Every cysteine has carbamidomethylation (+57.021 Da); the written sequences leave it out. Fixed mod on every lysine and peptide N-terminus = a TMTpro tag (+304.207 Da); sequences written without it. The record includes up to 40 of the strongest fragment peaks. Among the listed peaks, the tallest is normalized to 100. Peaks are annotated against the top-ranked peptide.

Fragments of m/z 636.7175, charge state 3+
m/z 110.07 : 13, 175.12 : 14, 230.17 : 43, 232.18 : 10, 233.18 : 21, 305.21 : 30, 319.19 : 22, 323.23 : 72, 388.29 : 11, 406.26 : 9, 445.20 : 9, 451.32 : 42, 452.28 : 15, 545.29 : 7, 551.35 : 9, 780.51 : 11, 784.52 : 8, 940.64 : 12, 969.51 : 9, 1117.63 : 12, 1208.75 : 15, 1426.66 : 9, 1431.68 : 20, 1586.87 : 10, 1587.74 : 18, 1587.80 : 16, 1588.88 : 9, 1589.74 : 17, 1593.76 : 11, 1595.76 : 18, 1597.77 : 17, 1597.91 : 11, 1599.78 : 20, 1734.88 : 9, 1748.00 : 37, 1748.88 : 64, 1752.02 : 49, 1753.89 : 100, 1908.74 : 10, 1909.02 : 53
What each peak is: whole tag at 305.21, y1 at 451.32, b1 at 452.28, b2 at 551.35, y3 at 940.64
Proposed sequence: FVSQSDGKK [0.90]
Calculated monoisotopic mass: 1907.1298 Da; Precursor mass error: +0.5 ppm; Intensity explained: 12%; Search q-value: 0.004; Taxon: Python bivittatus; Measured neutral mass: 1907.131 Da

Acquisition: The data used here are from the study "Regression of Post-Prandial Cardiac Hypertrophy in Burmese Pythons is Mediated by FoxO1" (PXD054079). The analysed material came from Python bivittatus. The sample: material: heart ventricle tissue; mixed: pooled feeding timepoints (TMT multiplex). The peptides result from digestion with trypsin. Instrument used: Q Exactive HF-X. The peak lists were processed by MaxQuant, which moves fragments of known charge to their 1+ m/z.